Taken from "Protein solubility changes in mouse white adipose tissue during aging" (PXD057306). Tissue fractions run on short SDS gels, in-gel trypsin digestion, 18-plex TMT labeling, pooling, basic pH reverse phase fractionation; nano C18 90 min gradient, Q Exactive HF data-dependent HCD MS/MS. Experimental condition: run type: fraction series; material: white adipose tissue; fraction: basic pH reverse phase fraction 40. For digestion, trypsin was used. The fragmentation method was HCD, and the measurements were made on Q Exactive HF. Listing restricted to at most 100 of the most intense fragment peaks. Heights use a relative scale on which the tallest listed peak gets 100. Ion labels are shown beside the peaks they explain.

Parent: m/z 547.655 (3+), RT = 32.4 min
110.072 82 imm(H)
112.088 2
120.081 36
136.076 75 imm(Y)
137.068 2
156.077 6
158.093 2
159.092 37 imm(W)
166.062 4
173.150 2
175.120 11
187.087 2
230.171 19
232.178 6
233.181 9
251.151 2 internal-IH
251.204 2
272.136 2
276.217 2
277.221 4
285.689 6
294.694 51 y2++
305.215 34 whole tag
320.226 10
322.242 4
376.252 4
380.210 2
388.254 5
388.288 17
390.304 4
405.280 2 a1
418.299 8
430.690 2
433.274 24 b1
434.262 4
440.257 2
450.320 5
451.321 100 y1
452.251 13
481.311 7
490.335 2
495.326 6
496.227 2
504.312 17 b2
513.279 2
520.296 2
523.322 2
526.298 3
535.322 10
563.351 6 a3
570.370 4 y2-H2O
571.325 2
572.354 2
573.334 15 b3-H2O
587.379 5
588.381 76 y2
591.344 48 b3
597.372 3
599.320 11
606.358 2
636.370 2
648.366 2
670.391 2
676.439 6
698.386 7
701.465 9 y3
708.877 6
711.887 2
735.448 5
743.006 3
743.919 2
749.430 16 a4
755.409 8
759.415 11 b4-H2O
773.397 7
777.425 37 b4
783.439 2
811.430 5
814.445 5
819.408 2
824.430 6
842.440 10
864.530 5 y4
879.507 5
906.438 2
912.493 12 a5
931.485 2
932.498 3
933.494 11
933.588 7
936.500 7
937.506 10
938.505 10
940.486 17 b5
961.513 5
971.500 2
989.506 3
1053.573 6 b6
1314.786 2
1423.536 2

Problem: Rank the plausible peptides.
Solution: [+304.2071]-QASWYIHK[+304.2071], 99%

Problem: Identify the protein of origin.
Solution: Dihydropyrimidine dehydrogenase [NADP(+)] (Dpyd, Q8CHR6), residues 498 to 505.

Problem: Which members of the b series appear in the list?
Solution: b1, b2, b3, b4, b5 and b6.

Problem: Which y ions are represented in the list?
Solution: y1, y2, y3 and y4.